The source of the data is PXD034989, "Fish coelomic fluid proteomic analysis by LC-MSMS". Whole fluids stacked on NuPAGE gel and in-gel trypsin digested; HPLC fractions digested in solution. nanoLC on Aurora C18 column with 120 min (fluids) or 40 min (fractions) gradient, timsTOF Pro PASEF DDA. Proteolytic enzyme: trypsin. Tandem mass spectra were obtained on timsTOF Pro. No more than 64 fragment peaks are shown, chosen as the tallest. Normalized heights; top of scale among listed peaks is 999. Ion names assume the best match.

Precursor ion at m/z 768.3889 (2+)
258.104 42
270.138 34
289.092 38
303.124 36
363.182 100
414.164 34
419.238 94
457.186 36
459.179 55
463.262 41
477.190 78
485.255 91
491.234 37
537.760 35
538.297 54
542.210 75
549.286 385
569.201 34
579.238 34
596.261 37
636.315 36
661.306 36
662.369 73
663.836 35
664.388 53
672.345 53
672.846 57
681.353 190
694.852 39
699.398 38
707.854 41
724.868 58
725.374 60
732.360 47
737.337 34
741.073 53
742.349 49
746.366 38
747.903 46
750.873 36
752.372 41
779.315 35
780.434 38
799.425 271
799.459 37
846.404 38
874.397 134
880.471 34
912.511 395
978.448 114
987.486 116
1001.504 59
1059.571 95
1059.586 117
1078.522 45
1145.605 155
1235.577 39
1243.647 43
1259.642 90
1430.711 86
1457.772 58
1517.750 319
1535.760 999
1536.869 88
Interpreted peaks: precursor = 1535.760; y_8 = 912.511; y_5 = 549.286; y_7 = 799.425; y_12 2+ = 681.353; b_8 = 874.397; y_9 = 1059.586; b_9 = 987.486; y_3 = 363.182; y_13-H2O = 1430.711; b_5 = 477.190; y_6 = 662.369; y_13 2+ iso1 = 725.374; y_13 2+ = 724.868; y_12-NH3 2+ = 672.846; b_5-H2O = 459.179; y_12-H2O 2+ = 672.345; b_3-H2O = 258.104; a_8 = 846.404; b_10 2+ = 537.760; b_7 = 737.337
Possible sequences:
1) SSTNSFLHISVTDK | near certain
PTMs: none; Formula: C66H106N18O24; Error: +0.3 ppm; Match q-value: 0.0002; Protein: Complement C4-B isoform X1 (c4b, A0A6P6R371); Position in protein: 447-460; Order taken from the database: T3-S5, T12-K14